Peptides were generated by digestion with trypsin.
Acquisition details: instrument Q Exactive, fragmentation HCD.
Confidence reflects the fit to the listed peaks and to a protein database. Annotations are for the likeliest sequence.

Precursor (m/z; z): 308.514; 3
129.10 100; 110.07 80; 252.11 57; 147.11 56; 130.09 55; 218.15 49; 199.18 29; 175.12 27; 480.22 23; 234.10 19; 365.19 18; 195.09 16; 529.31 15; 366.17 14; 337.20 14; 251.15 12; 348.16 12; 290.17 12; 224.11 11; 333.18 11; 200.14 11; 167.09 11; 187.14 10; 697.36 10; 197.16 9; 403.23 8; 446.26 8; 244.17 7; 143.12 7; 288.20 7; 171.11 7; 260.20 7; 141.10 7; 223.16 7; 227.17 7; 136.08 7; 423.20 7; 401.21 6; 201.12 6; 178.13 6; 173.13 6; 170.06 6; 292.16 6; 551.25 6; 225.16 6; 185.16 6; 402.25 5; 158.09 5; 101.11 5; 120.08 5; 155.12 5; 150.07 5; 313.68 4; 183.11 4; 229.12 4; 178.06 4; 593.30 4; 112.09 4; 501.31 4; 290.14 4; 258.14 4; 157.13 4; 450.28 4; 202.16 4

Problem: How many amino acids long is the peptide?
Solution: It contains 9 residues.

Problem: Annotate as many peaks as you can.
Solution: 147.11 y1 | 218.15 y2 | 333.18 y3 | 167.09 y3^2 | 446.26 y4 | 292.16 y5^2 | 697.36 y7 | 227.17 b2 | 129.10 y1-H2O | 130.09 y1-NH3 | 200.14 y2-H2O | 201.12 y2-NH3 | 199.18 a2 | 252.11 internal GGH | 365.19 internal LGGH | 366.17 internal HLD | 423.20 internal GHLD | 101.11 immonium K | 110.07 immonium H

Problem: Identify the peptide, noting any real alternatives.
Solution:
#1 ILGGHLDAK [99%]

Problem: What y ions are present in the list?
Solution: y1, y2, y3, y4, y5 and y7.

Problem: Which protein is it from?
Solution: Haptoglobin (HP, P00738, Homo sapiens), residues 162 to 170 (other genes whose proteins hold it: 1).

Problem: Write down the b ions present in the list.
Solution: b2.

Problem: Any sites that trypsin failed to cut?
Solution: No.